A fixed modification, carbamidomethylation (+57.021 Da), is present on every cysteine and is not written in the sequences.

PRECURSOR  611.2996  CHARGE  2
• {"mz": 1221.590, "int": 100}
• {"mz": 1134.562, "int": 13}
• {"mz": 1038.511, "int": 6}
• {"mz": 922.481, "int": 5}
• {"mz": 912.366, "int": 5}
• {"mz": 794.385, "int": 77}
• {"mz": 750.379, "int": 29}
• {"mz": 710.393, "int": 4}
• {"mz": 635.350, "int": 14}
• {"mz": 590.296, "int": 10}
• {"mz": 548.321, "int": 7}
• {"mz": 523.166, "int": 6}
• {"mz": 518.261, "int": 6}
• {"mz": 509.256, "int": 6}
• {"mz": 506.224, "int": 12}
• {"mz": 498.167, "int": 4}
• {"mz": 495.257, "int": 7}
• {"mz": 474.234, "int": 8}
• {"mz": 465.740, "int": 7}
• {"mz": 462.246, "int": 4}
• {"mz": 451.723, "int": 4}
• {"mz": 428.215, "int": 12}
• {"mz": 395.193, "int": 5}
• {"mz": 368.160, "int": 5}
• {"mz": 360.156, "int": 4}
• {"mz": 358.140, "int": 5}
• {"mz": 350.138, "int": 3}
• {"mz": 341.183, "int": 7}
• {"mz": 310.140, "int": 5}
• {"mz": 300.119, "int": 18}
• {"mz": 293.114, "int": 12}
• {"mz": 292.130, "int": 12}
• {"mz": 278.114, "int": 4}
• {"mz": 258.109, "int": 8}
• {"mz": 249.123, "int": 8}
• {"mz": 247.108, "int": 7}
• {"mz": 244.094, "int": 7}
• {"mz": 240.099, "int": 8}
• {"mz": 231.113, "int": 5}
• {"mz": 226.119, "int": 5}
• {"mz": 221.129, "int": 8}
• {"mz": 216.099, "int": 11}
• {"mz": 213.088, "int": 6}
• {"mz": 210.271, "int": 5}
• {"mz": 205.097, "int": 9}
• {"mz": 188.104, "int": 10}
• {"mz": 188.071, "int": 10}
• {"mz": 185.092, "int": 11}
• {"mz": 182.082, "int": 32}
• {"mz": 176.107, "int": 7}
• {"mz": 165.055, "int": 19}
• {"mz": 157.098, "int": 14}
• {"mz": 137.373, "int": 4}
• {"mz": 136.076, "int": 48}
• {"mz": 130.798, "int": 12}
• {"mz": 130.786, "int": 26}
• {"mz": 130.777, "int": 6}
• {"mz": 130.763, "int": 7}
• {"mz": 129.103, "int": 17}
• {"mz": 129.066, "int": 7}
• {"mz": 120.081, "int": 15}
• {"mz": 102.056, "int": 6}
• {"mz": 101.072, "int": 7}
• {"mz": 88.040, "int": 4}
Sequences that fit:
1. SPDKPGKGSYW (secure)
Modifications: none; Calculated mass: 1220.5826 Da; Precursor mass error: +1.7 ppm; Backbone bonds with an ion: 6 of 10; Order not shown by the fragments: P5-S9
Matched peaks:
m/z 1221.59: precursor
m/z 794.39: y7
m/z 136.08: immonium Y
m/z 750.38: b8-NH3
m/z 300.12: b3
m/z 157.10: a2
m/z 1134.56: y10
m/z 428.22: b4
m/z 185.09: b2
m/z 590.30: int PGKGSY
m/z 205.10: y1
m/z 341.18: int PDK
m/z 495.26: int PDKPG
m/z 509.26: b10++
m/z 368.16: y2
m/z 922.48: y8
m/z 88.04: immonium D

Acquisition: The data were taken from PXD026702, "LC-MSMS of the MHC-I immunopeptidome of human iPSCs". The analysed material came from Homo sapiens. Prep note: protease digestion skipped. Acquired on Q Exactive HF.